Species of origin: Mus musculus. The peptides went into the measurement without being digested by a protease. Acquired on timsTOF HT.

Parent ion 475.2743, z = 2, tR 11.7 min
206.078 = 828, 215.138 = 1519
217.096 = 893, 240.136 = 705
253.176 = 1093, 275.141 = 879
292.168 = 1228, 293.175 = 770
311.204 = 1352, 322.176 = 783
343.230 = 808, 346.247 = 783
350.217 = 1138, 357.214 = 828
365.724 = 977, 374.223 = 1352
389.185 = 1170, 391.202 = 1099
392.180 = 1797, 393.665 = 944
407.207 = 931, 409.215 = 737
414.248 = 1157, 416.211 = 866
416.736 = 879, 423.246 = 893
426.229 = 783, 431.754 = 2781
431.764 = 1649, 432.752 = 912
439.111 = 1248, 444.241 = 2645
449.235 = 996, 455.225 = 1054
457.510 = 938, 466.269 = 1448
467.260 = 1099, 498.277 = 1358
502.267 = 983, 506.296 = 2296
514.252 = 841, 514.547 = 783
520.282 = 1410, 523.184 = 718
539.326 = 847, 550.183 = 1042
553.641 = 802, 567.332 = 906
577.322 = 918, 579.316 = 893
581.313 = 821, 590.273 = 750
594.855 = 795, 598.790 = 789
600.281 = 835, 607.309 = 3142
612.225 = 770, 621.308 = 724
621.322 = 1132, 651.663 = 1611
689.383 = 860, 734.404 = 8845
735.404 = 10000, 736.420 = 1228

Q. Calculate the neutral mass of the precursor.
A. 948.534 Da = 2 × (m/z − 1.00728).

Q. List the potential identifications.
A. SKLDYKPV, 99%

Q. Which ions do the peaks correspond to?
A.
- y2, 215.138
- b3-H2O, 311.204
- y3, 343.230
- int KLD, 357.214
- int LDY, 392.180
- b7 2+, 416.736
- y7-NH3 2+, 423.246
- b4-H2O, 426.229
- y7 2+, 431.754
- b4, 444.241
- precursor-H2O 2+, 466.269
- y4, 506.296
- a5, 579.316
- b5-NH3, 590.273
- b5, 607.309
- y5, 621.322
- y6, 734.404
- b6, 735.404

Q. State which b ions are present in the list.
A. b4, b5, b6 and b7.

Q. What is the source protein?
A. 26S proteasome regulatory subunit 10B (Psmc6, P62334), residues 382 to 389.